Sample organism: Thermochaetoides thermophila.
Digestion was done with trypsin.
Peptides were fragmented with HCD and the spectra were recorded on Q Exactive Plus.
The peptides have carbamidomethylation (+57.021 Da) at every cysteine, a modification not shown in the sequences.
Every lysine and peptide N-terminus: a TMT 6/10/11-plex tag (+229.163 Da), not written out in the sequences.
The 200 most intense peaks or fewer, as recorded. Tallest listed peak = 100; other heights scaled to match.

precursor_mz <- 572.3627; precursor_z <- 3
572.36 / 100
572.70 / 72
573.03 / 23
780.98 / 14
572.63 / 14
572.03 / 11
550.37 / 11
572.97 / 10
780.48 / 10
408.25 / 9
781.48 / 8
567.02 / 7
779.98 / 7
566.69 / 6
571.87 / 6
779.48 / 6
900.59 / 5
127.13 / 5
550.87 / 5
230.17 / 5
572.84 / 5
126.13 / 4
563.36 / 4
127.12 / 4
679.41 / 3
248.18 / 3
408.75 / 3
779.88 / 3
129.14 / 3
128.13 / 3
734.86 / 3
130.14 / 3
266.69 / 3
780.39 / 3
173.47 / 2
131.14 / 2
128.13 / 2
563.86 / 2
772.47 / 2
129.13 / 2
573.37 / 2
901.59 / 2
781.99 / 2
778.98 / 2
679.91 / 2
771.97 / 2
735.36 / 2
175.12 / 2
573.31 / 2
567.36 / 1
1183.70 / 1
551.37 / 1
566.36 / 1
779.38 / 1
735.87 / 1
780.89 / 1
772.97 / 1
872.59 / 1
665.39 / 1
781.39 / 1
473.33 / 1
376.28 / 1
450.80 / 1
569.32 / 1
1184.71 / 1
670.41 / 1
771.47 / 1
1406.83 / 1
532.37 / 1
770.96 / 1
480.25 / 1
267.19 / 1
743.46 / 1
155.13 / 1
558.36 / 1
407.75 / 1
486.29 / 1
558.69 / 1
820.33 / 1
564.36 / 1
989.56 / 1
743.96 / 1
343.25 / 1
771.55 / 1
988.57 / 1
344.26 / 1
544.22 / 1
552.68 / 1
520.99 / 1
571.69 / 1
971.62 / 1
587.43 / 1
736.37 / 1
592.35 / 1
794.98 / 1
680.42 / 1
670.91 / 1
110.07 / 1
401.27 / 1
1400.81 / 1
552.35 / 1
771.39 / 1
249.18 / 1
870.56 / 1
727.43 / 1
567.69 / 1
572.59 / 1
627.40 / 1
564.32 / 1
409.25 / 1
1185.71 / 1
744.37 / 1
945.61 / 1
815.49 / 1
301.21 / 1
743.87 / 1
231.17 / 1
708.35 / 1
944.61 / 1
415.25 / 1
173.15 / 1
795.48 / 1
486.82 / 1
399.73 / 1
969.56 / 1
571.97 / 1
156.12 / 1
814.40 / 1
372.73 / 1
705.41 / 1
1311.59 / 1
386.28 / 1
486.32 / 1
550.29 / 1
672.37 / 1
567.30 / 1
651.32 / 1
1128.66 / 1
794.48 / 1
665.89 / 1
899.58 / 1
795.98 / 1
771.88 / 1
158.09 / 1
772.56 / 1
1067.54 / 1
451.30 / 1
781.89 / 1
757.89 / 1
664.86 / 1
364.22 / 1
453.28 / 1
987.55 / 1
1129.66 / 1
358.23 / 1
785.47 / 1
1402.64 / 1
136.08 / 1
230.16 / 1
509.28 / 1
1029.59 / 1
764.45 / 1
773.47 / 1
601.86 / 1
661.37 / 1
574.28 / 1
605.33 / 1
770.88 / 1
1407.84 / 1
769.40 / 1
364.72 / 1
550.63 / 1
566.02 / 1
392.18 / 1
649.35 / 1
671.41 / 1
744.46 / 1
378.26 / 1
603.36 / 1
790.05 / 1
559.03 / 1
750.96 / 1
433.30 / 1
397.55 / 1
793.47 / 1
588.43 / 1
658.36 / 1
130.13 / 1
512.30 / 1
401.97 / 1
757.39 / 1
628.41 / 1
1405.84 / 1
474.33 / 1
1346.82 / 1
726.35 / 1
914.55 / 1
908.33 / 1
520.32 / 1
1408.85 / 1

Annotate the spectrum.
376.28 (y1 +K), 532.37 (y2 +R), 266.69 (y2 2+), 372.73 (y4 2+ +PD), 815.49 (y5 +A), 408.25 (y5 2+), 1128.66 (y8 +LAE), 587.43 (b1 +K), 771.55 (b3 +LA), 386.28 (b3 2+), 900.59 (b4 +E), 450.80 (b4 2+), 971.62 (b5 +A), 486.32 (b5 2+), 1183.70 (b7 +PD), 592.35 (b7 2+), 670.41 (b8 2+ +R), 727.43 (y4-NH3), 364.22 (y4-NH3 2+), 399.73 (y5-NH3 2+), 872.59 (a4), 566.36 (parent-H2O 3+), 566.69 (parent-NH3 3+), 572.36 (parent 3+), 230.17 (tag ion), 126.13 (reporter ion), 127.12 (reporter ion), 127.13 (reporter ion), 128.13 (reporter ion), 128.13 (reporter ion), 129.13 (reporter ion), 129.14 (reporter ion), 130.13 (reporter ion), 130.14 (reporter ion), 131.14 (reporter ion), 231.17 (tag ion M+1), 267.19 (y2 2+ M+1), 364.72 (y4-NH3 2+ M+1), 408.75 (y5 2+ M+1), 409.25 (y5 2+ M+2), 451.30 (b4 2+ M+1), 486.82 (b5 2+ M+1), 567.02 (parent-NH3 3+ M+1), 567.36 (parent-NH3 3+ M+2), 567.69 (parent-NH3 3+ M+3), 572.70 (parent 3+ M+1), 573.03 (parent 3+ M+2), 573.37 (parent 3+ M+3), 588.43 (b1 M+1), 670.91 (b8 2+ M+1), 671.41 (b8 2+ M+2), 901.59 (b4 M+1), 1129.66 (y8 M+1), 1184.71 (b7 M+1), 1185.71 (b7 M+2)

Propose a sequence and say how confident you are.
KLAEAPDRK
Estimated confidence: 98%

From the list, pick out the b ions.
b1, b3, b4, b5, b7 and b8.